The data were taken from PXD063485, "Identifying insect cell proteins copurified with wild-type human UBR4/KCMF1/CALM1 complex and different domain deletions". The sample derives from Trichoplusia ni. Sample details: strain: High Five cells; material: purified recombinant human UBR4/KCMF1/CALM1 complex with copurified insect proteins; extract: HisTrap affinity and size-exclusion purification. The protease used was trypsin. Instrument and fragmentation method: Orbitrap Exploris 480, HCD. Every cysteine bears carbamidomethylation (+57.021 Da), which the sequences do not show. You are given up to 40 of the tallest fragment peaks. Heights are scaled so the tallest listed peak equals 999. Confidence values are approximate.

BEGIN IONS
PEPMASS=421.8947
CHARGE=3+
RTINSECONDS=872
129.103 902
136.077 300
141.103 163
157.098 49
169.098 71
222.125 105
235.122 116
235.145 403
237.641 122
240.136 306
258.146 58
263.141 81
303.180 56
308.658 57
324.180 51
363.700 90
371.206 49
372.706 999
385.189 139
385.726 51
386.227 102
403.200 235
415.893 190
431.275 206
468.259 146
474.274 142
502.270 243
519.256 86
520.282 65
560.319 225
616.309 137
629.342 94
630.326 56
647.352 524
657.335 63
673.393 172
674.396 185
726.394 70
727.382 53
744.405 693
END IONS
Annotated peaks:
  431.275 y3 +QRK
  560.319 y4 +E
  647.352 y5 +S
  324.180 y5(2+)
  744.405 y6 +P
  372.706 y6(2+)
  258.146 b2 +EK
  520.282 b4 +YV
  129.103 y1-H2O
  629.342 y5-H2O
  630.326 y5-NH3
  726.394 y6-H2O
  727.382 y6-NH3
  363.700 y6-H2O(2+)
  240.136 b2-H2O
  403.200 b3-H2O
  502.270 b4-H2O
  415.893 p-H2O(3+)
  235.145 internal YV-CO
  263.141 internal YV
  136.077 Y immonium
Best candidate: EKYVPSEQRK
Probability correct: 99%
PTMs: none; Chemical formula: C55H90N16O18; Error: +0.3 ppm; Share of listed intensity explained: 74%; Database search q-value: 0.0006; From protein: Large ribosomal subunit protein eL6 (LOC113503104, A0A7E5WJ27); Species: Trichoplusia ni; Observed mass: 1262.662 Da